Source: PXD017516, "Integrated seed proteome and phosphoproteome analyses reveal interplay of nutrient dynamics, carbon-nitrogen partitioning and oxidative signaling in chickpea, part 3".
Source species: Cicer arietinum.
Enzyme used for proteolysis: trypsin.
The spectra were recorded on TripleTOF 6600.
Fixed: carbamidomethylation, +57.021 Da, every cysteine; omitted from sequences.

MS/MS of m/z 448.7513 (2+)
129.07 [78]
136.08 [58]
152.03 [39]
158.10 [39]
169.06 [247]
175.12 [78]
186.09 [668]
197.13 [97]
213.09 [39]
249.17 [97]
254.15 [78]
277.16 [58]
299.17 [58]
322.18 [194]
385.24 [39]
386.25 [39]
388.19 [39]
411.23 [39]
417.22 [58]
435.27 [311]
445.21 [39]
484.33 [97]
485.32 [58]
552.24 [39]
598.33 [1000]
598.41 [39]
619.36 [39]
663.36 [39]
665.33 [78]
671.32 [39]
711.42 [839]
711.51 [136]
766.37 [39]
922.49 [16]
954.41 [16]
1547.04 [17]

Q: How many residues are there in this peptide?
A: 7 residues.

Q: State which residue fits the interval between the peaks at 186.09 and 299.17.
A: Difference 113.08, in line with leucine or isoleucine (L/I) (residue mass 113.08).

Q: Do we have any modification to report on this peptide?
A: No modification to report.

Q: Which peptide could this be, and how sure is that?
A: GQIYIFR
Assignment confidence: 99%

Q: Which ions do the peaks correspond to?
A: {"imm. Y": 136.08, "b2-NH3": 169.06, "y1": 175.12, "b2": 186.09, "b3": 299.17, "y2": 322.18, "y3": 435.27, "b4-NH3": 445.21, "y4": 598.33, "y5": 711.42}